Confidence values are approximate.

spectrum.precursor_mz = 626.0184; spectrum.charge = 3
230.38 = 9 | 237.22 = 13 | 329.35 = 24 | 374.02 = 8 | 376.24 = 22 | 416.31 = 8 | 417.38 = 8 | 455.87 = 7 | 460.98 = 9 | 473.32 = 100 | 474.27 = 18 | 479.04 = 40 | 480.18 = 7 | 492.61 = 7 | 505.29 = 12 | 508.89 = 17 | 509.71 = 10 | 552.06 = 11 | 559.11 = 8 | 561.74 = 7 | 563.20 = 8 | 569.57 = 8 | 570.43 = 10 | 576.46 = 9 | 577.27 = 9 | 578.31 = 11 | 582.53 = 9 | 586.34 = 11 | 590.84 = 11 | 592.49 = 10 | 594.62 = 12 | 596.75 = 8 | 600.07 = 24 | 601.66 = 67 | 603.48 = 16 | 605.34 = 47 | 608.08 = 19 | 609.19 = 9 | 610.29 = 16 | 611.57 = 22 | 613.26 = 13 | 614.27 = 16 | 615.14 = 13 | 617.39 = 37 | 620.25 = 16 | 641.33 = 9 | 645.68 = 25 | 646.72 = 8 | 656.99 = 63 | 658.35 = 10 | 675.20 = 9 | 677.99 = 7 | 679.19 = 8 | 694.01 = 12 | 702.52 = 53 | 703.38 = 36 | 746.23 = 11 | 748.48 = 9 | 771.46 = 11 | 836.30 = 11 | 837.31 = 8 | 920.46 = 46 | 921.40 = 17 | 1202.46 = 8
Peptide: [+229.1629]-QQESFAPIC[+57.0215]LPK[+229.1629]
Assignment confidence: firm, 99%
PTMs: a TMT 6/10/11-plex tag on the N-terminus, carbamidomethylation on C9 and a TMT 6/10/11-plex tag on K12
Molecular formula: C79[13C]8H140N18[15N]2O23S
Calculated monoisotopic mass: 1875.0330 Da
Matched intensity: 30%
Bond coverage: 4 of 11
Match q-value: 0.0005
Source protein: Vacuolar fusion protein MON1 A (PAPYR_1268, A0ABQ8UXI4)
Residues: 606-617
Organism: Paratrimastix pyriformis
Measured neutral mass: 1875.033 Da
Matched peaks:
m/z 237.22: y2^2
m/z 376.24: y1
m/z 460.98: b6^2
m/z 473.32: y2
m/z 474.27: y2 iso1
m/z 479.04: y6^2
m/z 586.34: y3
m/z 620.25: precursor-H2O^3
m/z 702.52: b10^2
m/z 920.46: b6
m/z 921.40: b6 iso1

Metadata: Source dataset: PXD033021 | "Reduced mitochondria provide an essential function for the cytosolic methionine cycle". In terms of species, the sample is from Paratrimastix pyriformis. Experimental condition: material: cells; tmt channels: differential centrifugation subcellular fractions (LOPIT). Proteins were digested with trypsin. Instrument: Orbitrap Fusion; fragmentation: CID. Fragment m/z values are accurate only to about 0.5.